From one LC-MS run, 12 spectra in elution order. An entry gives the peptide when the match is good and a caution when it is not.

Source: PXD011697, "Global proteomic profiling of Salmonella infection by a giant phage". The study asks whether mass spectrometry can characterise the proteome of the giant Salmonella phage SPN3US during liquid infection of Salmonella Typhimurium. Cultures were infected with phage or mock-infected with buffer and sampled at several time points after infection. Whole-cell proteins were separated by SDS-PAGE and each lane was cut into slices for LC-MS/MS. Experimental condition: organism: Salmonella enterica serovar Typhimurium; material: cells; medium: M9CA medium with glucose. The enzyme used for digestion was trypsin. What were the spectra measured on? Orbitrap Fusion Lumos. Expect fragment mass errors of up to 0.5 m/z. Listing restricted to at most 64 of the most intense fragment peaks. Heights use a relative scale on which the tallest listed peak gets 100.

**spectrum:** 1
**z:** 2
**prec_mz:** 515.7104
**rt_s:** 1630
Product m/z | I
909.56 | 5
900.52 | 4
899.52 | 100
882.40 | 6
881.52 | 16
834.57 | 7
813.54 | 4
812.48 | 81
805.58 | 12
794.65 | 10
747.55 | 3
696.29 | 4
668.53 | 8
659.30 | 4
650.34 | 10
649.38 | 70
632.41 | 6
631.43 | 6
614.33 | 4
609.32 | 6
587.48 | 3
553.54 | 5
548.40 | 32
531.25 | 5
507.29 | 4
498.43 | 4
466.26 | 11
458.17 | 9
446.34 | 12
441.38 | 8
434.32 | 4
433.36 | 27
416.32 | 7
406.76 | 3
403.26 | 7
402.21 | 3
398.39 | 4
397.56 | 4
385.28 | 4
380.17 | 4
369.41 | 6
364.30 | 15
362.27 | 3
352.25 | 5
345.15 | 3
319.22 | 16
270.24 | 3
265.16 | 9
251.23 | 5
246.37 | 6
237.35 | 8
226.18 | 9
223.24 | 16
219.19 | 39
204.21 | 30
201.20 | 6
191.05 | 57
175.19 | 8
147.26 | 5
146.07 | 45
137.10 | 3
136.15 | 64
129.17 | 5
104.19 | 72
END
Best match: MSYTDNN(deam)GK (prob. 99%)
Precursor mass error: -1.0 ppm | Explained intensity: 63% | Stretches of unproven order: none
Fragment assignments: y8 (899.52); y7 (812.48); y6 (649.38); immonium Y (136.15); a2 (191.05); b2 (219.19); y5 (548.40); y2 (204.21); y4 (433.36); y8-H2O (881.52); y3 (319.22); b3-H2O (364.30); y6 13C (650.34); y4-NH3 (416.32); b2-H2O (201.20); y6-NH3 (632.41); y6-H2O (631.43); y5-NH3 (531.25); y1-H2O (129.17); y1 (147.26); y8 13C (900.52); y7 13C (813.54); y4 13C (434.32); y7²⁺ (406.76)

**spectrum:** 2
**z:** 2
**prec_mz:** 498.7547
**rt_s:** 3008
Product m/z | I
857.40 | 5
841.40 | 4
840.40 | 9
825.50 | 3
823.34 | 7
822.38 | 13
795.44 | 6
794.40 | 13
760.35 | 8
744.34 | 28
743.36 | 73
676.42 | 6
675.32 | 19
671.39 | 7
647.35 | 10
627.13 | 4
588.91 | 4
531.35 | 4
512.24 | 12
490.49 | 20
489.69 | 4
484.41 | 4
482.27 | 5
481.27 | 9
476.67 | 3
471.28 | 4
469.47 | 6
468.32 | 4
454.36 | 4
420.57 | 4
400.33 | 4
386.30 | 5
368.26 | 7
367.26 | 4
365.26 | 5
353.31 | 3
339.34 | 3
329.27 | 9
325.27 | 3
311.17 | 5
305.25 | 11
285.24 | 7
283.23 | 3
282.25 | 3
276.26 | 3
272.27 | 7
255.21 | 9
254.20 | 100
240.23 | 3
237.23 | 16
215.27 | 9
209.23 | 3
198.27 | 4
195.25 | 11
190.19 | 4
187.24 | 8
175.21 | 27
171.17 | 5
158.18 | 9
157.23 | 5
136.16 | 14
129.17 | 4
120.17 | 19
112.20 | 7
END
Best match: RPQ(-nh3)FYFR (prob. 55%); another sequence or form (prob. 45%)
Fragment assignments: b2 (254.20); y5 (743.36); y5 13C (744.34); y1 (175.21); immonium F (120.17); b5 (675.32); b2-NH3 (237.23); immonium Y (136.16); b6 (822.38); a6 (794.40); b4 (512.24); y2-NH3 (305.25); a5 (647.35); y6 (840.40); y1-NH3 (158.18); b5 13C (676.42); b3 (365.26); a1 (129.17); y3-NH3 (468.32); y6 13C (841.40)

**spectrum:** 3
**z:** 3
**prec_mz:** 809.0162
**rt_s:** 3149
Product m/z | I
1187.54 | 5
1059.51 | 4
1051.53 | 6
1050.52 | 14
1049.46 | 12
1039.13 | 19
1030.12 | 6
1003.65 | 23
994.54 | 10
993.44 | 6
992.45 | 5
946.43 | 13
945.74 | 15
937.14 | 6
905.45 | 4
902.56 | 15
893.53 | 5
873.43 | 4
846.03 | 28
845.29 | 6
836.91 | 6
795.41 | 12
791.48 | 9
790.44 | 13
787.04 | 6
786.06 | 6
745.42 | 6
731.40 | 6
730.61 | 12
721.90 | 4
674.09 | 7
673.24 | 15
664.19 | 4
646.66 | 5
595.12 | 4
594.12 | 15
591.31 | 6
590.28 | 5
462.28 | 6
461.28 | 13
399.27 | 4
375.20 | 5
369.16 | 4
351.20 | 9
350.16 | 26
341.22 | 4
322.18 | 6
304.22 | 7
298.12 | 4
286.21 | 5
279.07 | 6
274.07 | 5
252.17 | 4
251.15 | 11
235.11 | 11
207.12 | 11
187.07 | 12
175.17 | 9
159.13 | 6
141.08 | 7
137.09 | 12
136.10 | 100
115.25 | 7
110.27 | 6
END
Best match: ADYADSLTENGTHGSDSLESAQ(deam)R (prob. 70%); ADYADSLTEN(deam)GTHGSDSLESAQR (prob. 20%)
Same sequence; the site is what is uncertain.
Fragment assignments, taking the likeliest candidate: immonium Y (136.10); b3 (350.16); y13²⁺ (673.24); y18²⁺ (945.74); y11²⁺ (594.12); y10 (1050.52); y14²⁺ (730.61); b2 (187.07); b3 13C (351.20); y7 (791.48); y1 (175.17); y2 (304.22); a2 (159.13); y5 (591.31); a3 (322.18); y9 (993.44); y10 13C (1051.53); y3 (375.20); y2-H2O (286.21); y11 (1187.54)

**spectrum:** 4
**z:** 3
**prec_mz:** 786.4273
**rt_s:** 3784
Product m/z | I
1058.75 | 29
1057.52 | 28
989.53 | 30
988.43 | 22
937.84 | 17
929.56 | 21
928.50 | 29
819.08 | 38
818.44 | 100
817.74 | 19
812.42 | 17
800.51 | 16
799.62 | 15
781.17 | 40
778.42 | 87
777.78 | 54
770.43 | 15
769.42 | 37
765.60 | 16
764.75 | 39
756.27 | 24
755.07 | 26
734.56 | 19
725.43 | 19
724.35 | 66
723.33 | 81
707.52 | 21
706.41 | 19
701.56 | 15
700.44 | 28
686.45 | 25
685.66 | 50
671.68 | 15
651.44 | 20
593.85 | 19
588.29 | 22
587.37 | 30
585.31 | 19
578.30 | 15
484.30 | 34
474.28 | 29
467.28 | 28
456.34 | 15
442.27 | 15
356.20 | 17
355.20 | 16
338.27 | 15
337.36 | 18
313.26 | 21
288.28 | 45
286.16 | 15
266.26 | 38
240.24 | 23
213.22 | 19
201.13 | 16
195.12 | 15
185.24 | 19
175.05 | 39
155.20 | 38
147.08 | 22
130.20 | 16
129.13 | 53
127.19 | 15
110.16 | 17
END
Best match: (+26)-KAEEPAAPPAPSKEEVLLGEIR (prob. 65%); another sequence or form (prob. 35%)
Fragment assignments: y15²⁺ (818.44); b7 (723.33); y12²⁺ (685.66); y2 (288.28); y1 (175.05); b1 (155.20); y14²⁺ (769.42); b4 (484.30); y5 (587.37); y8 (928.50); y4 (474.28); y9 (1057.52); y6 (700.44); b4-NH3 (467.28); b10 (988.43); y8 13C (929.56); b7-NH3 or b14-H2O²⁺ (706.41); y18²⁺ (937.84); b3 (355.20); y6 13C (701.56); y7 (799.62); y4-H2O or a4 (456.34); a1 (127.19)

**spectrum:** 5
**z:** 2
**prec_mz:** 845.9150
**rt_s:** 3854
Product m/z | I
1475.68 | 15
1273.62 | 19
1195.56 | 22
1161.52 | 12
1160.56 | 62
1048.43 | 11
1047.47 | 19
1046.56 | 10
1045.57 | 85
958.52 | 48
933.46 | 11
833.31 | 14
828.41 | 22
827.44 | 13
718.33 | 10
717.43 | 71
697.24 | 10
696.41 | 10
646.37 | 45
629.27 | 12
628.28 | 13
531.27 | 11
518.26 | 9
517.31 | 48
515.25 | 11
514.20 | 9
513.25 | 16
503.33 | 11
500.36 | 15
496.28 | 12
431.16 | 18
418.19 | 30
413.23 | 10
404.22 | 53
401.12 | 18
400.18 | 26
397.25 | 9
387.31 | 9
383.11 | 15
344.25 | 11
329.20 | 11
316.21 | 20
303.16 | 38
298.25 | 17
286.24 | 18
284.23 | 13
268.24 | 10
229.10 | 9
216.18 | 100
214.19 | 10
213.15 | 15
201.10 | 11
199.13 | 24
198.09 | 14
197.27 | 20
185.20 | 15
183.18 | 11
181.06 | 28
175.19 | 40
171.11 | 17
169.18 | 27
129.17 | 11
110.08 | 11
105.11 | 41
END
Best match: SQSDLDSIQAEITQR (prob. 99%)
Precursor mass error: -0.9 ppm | Explained intensity: 62% | Stretches of unproven order: S1-Q2, S3-D4, I8-Q9, T13-Q14
Fragment assignments: b2 (216.18); y9 (1045.57); y6 (717.43); y10 (1160.56); y3 (404.22); y4 (517.31); y8 (958.52); y5 (646.37); y1 (175.19); y2 or b3 (303.16); b4 (418.19); b4-H2O (400.18); b2-NH3 (199.13); b8-H2O or y7-NH3 (828.41); y11 (1273.62); y2-NH3 or b3-NH3 (286.24); b5-H2O (513.25); y13 (1475.68); y4-NH3 (500.36); b6-H2O (628.28); y7-H2O (827.44); y10 13C (1161.52); a5 (503.33); b5 (531.27); y6 13C (718.33); y9 13C (1046.56); y4 13C (518.26); y3-NH3 (387.31)

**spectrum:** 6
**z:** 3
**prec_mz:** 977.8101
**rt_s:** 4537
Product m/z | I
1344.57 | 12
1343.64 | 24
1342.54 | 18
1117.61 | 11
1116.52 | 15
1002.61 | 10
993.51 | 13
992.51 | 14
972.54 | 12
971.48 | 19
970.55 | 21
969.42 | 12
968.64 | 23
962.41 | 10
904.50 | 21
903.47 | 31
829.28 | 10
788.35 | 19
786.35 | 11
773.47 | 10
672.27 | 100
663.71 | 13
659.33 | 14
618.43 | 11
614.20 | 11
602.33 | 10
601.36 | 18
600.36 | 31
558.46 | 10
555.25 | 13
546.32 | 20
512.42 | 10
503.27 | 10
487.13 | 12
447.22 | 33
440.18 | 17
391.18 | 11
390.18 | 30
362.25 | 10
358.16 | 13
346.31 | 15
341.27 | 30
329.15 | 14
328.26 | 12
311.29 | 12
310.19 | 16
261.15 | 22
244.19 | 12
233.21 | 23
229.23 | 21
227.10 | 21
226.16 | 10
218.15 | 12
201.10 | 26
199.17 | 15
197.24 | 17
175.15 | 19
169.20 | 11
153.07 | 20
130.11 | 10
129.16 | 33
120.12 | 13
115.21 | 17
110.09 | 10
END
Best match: IDKPTANETPYEPMPENVDEIVTQAK as its M+2 isotope (prob. 90%); IDKPTANETPYEPMPEN(deam)VDEIVTQAK as its M+1 isotope (prob. 10%)
Either deamidation, or the instrument picked a heavier isotope.
Explained intensity: 41% | Stretches of unproven order: I1-D2, K3-T5, A6-T9, P10-M14, P15-E16, A25-K26
Fragment assignments, taking the likeliest candidate: y12²⁺ (672.27); y4 (447.22); y1-H2O (129.16); y8 (903.47); a2 or y2-NH3 (201.10); b9 (970.55); b2 (229.23); y8 13C (904.50); y5 (546.32); y7 (788.35); y12 or b12-NH3 (1342.54); y3 (346.31); y10 (1116.52); y6 (659.33); a3 or y3-NH3 (329.15); b5 (555.25); y2 (218.15); y3-H2O (328.26); y10 13C (1117.61); y9 (1002.61)

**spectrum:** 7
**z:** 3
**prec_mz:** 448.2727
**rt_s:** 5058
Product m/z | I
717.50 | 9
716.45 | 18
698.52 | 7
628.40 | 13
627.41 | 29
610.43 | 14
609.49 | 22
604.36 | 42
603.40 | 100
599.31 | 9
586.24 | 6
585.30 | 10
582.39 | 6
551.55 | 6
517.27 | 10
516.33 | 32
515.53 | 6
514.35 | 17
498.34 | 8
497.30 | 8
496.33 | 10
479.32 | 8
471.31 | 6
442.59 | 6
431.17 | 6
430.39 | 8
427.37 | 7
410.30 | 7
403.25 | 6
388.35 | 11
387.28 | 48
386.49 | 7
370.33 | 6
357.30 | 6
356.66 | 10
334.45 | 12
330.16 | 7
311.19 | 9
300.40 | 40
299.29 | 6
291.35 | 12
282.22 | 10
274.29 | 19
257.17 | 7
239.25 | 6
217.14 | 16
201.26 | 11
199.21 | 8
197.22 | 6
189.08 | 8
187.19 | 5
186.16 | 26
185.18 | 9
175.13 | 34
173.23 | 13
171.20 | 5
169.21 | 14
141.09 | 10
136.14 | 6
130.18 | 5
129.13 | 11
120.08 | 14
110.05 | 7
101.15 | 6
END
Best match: (cam)-GALKSILSELVR (prob. 40%); GALK(cam)SILSELVR (prob. 35%); another sequence or form (prob. 25%)
Same sequence; the site is what is uncertain.
Fragment assignments, taking the likeliest candidate: y5 (603.40); y3 (387.28); y5 13C (604.36); y1 (175.13); y4 (516.33); b6 (627.41); b2 (186.16); y2 (274.29); y6 (716.45); b5 (514.35); b6 13C (628.40); y3 13C (388.35); b11²⁺ or y5-H2O (585.30); y4 13C (517.27); b5-H2O (496.33); y6 13C (717.50); b4 (427.37); y2-NH3 (257.17); b5 13C (515.53); b3 (299.29)

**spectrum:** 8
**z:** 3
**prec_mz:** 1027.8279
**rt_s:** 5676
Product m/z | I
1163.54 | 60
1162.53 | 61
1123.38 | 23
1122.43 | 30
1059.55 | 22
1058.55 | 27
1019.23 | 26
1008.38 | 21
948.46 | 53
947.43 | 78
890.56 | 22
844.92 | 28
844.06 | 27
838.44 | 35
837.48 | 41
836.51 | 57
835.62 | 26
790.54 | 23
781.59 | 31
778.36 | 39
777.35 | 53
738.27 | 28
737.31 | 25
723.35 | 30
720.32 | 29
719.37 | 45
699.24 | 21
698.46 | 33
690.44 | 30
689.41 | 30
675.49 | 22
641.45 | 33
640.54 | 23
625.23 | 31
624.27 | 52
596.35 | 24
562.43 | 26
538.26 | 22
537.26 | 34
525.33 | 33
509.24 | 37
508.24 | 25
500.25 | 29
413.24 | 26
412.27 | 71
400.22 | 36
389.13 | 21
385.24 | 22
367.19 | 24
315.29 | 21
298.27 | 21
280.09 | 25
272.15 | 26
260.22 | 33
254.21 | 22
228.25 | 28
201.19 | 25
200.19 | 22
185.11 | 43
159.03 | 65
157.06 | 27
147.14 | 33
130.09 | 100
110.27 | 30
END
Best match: FDHHSIVGDNWSPSLNLSQGLGD(-h2o)DFTLK (prob. 45%); FDHHSIVGDNWSPSLNLSQGLGDD(-h2o)FTLK (prob. 40%); another sequence or form (prob. 15%)
Same sequence; the site is what is uncertain.
Fragment assignments, taking the likeliest candidate: y9 (947.43); immonium W (159.03); y11 (1162.53); b7 (836.51); y7 (777.35); y9 13C (948.46); b5 (624.27); b6-H2O (719.37); b3 (400.22); b4 (537.26); b12²⁺ (698.46); y1 (147.14); y2 (260.22); b10 (1122.43); immonium H (110.27); y10-NH3 (1058.55); y16²⁺ (844.06); b6 (737.31); y4 (508.24); b14²⁺ (790.54); b10 13C (1123.38); y8 (890.56); y10-NH3 13C (1059.55); y7²⁺ (389.13); b9 (1008.38)

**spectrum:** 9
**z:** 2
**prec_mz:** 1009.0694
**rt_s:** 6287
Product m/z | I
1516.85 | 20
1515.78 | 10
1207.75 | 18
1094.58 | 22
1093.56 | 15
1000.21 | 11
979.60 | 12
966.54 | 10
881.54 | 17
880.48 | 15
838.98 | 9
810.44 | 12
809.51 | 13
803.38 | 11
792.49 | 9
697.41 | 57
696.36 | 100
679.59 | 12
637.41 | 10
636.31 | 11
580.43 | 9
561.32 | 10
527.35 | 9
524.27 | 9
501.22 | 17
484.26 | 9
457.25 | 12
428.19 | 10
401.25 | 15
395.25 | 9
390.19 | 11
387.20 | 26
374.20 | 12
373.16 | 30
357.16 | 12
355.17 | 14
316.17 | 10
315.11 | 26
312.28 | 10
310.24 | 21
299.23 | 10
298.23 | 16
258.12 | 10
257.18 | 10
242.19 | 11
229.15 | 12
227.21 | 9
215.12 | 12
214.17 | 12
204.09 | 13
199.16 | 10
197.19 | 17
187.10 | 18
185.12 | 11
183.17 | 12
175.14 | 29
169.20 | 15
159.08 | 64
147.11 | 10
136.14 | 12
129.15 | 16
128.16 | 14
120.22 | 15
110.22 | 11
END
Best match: DAWQPVILNVALPPDLVR as its M+1 isotope (prob. 95%)
Explained intensity: 35% | Stretches of unproven order: D1-A2, P5-L8, P13-D15, L16-V17
Fragment assignments: y6 (696.36); b3 (373.16); y1 (175.14); y3 (387.20); b11 (1207.75); b2 (187.10); b4 (501.22); y8 (880.48); b2-H2O (169.20); y10 (1093.56); b3-H2O (355.17); y7 (809.51); y9 (979.60); y2-NH3 (257.18); y14 (1515.78); b4-NH3 or y4-H2O (484.26); b7-H2O or y7-NH3 (792.49); b5-H2O (580.43)

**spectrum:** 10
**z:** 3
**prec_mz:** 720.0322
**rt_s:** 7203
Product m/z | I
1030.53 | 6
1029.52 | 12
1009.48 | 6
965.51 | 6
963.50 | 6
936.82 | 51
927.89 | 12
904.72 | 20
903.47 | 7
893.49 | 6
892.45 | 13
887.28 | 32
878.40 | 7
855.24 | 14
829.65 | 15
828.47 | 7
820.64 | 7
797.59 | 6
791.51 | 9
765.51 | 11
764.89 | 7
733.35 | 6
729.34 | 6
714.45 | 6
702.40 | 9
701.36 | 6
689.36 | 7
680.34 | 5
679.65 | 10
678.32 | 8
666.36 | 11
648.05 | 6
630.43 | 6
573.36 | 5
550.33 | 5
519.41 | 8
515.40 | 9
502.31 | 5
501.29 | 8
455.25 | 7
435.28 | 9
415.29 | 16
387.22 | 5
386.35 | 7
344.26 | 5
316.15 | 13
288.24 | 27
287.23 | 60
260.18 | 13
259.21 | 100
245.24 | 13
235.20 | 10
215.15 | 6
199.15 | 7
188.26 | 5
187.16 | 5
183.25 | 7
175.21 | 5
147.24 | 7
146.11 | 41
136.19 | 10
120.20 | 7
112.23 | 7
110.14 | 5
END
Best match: (+26)-IFVDEAVSELHTIQDM(ox)LR (prob. 85%); another sequence or form (prob. 15%)
Precursor mass error: -1.3 ppm | Explained intensity: 55% | Stretches of unproven order: I1-F2, S8-L10
Fragment assignments: a2 (259.21); b2 (287.23); y16²⁺ (936.82); y15²⁺ (887.28); y2 (288.24); y14²⁺ (829.65); y7 (892.45); y8 (1029.52); y11²⁺ (679.65); y3 (435.28); y6 (791.51); y8²⁺ (515.40); y5 (678.32); b4 (501.29); b3 (386.35); a1 (112.23); immonium F (120.20); y13²⁺ (764.89); y8 13C (1030.53); y12²⁺ (729.34); y7 13C (893.49); b6 (701.36); b5 (630.43); y4 (550.33); y1 (175.21); immonium H (110.14)

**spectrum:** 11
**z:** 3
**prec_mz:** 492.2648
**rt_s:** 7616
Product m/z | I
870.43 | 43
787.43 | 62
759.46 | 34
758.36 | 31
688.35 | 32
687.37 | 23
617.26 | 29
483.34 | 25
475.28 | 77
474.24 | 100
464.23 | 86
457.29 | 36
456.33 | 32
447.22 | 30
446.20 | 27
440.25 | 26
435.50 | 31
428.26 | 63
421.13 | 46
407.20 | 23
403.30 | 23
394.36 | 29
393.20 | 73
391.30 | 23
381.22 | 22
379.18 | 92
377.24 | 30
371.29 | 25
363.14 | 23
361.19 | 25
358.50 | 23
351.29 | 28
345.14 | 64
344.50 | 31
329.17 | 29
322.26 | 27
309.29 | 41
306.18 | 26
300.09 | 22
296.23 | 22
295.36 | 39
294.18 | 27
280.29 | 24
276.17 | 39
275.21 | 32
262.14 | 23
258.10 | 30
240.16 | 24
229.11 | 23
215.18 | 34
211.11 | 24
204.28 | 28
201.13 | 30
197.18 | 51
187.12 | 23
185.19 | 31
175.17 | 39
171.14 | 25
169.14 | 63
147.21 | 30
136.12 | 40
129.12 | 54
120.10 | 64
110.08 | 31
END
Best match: QELFVAPAWTPGR as its M+3 isotope (prob. 90%); GVHEGHVAAEVIAGK as its M+1 isotope (prob. 5%)
Different peptides fit this precursor.
Explained intensity: 21% | Stretches of unproven order: Q1-E2, F4-V5, A8-T10, P11-G12
Fragment assignments, taking the likeliest candidate: b7²⁺ or y7²⁺ (393.20); immonium F (120.10); b6²⁺ (345.14); y8²⁺ (428.26); y1 (175.17); b6 (688.35); b2 (258.10); y3 (329.17); b5 (617.26); b3 (371.29); b2-H2O (240.16); y6 (687.37)

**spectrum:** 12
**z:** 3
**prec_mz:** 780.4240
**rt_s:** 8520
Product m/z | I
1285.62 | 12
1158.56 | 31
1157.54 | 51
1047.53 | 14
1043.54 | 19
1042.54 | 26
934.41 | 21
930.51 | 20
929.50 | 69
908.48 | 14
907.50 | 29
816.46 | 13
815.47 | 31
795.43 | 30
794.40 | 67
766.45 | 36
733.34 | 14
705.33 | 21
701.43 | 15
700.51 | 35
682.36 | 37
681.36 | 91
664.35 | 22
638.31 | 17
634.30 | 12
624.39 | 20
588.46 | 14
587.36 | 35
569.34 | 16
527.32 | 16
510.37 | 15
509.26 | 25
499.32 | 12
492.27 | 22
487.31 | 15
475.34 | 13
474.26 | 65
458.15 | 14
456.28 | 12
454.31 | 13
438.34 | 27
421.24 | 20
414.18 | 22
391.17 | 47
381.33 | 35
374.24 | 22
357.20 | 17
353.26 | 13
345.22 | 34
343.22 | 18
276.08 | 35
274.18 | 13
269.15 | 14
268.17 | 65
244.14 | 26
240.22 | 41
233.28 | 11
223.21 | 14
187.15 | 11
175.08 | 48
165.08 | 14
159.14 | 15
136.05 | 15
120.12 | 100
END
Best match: (+26)-QIIGADGLIFQDLNDLIEAVR (prob. 90%)
Precursor mass error: -1.3 ppm | Explained intensity: 75% | Stretches of unproven order: Q1-I2
Fragment assignments: immonium F (120.12); b7 (681.36); y8 (929.50); b8 (794.40); b2 (268.17); y4 (474.26); y10 (1157.54); y1 (175.08); a2 (240.22); b7 13C (682.36); a8 (766.45); y6 (700.51); y5 (587.36); b3 (381.33); y3 (345.22); y10 13C (1158.56); y7 (815.47); b8 13C (795.43); b9 (907.50); b4 (438.34); y9 (1042.54); b5 (509.26); b5-NH3 (492.27); b7-NH3 (664.35); b4-NH3 (421.24); b6 (624.39); y8 13C (930.51); y9 13C (1043.54); y5-H2O (569.34); y6 13C (701.43); b9 13C (908.48); y5 13C (588.46); y7 13C (816.46); a3 (353.26); b9²⁺ (454.31); y2 (274.18); y4 13C (475.34); y4-H2O (456.28); y11-H2O²⁺ (634.30); y11 (1285.62)